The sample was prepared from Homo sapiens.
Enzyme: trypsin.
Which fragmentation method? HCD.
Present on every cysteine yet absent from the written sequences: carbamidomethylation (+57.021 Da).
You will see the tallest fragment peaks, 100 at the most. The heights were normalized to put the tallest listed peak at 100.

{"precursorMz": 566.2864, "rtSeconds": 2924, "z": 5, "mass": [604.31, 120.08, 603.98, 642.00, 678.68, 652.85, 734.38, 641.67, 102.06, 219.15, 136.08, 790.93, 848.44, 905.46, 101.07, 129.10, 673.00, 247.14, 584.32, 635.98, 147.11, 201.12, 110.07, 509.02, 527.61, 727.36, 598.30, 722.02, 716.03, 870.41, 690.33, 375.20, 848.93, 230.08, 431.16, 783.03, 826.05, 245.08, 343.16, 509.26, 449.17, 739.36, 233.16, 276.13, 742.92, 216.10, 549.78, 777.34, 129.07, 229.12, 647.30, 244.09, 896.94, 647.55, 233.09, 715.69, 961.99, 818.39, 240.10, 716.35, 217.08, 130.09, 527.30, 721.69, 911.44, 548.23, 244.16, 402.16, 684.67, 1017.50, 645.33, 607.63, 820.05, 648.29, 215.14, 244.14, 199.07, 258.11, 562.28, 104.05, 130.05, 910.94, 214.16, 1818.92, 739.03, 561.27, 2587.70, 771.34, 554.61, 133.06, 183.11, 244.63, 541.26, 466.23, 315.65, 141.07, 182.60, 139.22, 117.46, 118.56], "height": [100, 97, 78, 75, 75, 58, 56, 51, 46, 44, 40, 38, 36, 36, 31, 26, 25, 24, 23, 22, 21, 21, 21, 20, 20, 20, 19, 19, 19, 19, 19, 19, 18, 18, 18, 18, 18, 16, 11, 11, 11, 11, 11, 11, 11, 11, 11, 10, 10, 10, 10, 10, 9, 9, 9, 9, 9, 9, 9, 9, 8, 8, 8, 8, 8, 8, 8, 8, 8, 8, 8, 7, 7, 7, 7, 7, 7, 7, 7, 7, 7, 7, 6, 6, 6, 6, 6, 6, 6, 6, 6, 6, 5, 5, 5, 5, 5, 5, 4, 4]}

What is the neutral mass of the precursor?
The m/z less the proton mass (1.00728), all multiplied by 5, is 2826.396 Da.

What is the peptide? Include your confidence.
VFQGTDEQLNDLYHNHQRTVREK
Estimated probability: 99%
Lower-ranked matches: none close

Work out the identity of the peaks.
101.07 (imm(Q)) | 102.06 (imm(E)) | 110.07 (imm(H)) | 120.08 (imm(F)) | 129.10 (y1-H2O) | 130.09 (y1-NH3) | 136.08 (imm(Y)) | 147.11 (y1) | 183.11 (TV-H2O internal) | 199.07 (TD-H2O internal) | 201.12 (TV internal) | 217.08 (TD internal) | 219.15 (a2) | 229.12 (DL internal) | 230.08 (ND internal) | 240.10 (EQ-H2O internal) | 245.08 (DE internal) | 247.14 (b2) | 258.11 (EQ internal) | 276.13 (FQ internal) | 343.16 (LND internal) | 375.20 (b3) | 402.16 (QGTD internal) | 527.30 (y8^2+) | 527.61 (y12^3+) | 584.32 (y9^2+) | 603.98 (y14^3+) | 604.31 (y14^3+ isotope) | 641.67 (y15^3+) | 642.00 (y15^3+ isotope) | 648.29 (b6) | 652.85 (y10^2+) | 727.36 (y17^3+) | 734.38 (y11^2+) | 777.34 (b7) | 790.93 (y12^2+) | 818.39 (y20^3+) | 848.44 (y13^2+) | 896.94 (y14-NH3^2+) | 905.46 (y14^2+) | 961.99 (y15^2+)

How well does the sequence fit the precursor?
Referenced to the computed m/z of 566.2832, the error is +5.6 ppm.

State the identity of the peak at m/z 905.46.
m/z 905.46 is due to y14^2+, that is, the last 14 residues (NDLYHNHQRTVREK), charge 2+.

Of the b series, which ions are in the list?
b2, b3, b6 and b7.

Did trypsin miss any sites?
Missed sites: 2, after R18 and R21.